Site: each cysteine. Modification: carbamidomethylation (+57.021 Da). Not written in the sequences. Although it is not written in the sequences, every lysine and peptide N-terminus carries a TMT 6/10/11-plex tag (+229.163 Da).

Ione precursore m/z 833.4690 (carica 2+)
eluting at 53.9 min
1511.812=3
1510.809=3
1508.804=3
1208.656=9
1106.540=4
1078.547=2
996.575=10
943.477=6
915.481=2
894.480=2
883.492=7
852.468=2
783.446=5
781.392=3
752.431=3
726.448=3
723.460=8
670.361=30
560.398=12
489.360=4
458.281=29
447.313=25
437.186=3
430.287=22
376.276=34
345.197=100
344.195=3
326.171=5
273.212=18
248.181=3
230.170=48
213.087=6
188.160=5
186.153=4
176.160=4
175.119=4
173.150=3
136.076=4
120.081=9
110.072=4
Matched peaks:
y1 +K: 376.276
y2 +A: 447.313
y3 +L: 560.398
y4 +Y: 723.460
y5 +C: 883.492
y6 +L: 996.575
y8 +PD: 1208.656
b1 +D: 345.197
b2 +L: 458.281
b4 +PD: 670.361
b5 +L: 783.446
b6 +C: 943.477
b7 +Y: 1106.540
a2: 430.287
a6: 915.481
a7: 1078.547
internal PD: 213.087
internal LPD: 326.171
internal LCY: 437.186
imm(Y): 136.076
cleaved tag: 230.170
Candidate sequences:
- DLPDLCYLAK: 99%
Mods: only the fixed ones
Precursor error: +1.3 ppm
Matched intensity: 82%
Protein's organism: Mus musculus
Order not shown by the fragments: P3-D4

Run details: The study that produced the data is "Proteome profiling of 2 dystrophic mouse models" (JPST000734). The sample analysed here came from Mus musculus. Sample conditions: strain: C57BL/6 background; material: tibialis anterior muscle; health: mixed: healthy and Duchenne muscular dystrophy models; time: 80 weeks of age; multiplexed genotypes: wild type, mdx, mdx52 (3 mice each); fraction: IEF fraction 34. Proteins were proteolysed with trypsin. Instrument: Q Exactive; fragmentation: HCD.